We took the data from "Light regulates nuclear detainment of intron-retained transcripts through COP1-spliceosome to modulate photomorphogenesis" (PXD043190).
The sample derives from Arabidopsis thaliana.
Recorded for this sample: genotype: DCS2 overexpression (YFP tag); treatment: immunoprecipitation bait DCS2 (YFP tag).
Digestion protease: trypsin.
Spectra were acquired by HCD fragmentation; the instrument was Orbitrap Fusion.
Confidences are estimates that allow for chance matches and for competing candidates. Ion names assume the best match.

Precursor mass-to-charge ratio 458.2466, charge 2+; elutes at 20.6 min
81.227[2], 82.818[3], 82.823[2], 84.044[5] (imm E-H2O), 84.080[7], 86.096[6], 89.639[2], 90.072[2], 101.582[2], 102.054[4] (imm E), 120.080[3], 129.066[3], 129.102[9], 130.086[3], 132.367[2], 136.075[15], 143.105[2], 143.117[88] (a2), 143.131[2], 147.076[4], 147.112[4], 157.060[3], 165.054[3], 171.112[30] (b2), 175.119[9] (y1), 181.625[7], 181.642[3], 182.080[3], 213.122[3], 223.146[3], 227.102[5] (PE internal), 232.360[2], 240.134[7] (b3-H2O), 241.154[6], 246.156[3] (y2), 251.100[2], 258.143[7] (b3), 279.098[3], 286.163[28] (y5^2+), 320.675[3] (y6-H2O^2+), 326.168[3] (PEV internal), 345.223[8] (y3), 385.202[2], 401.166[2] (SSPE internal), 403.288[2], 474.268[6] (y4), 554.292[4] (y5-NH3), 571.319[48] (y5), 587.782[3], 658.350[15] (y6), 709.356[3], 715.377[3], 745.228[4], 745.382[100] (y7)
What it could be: {"AVSSPEVAR": "99%"}
Modified residues: none
Molecular formula: C38H66N12O14
Calculated monoisotopic mass: 914.4821 Da
Intensity explained: 75%
Bonds covered: 7 of 8
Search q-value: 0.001
Measured neutral mass: 914.479 Da
Peptide ends: one end was not made by the enzyme
Residues the ladder does not order: A1-V2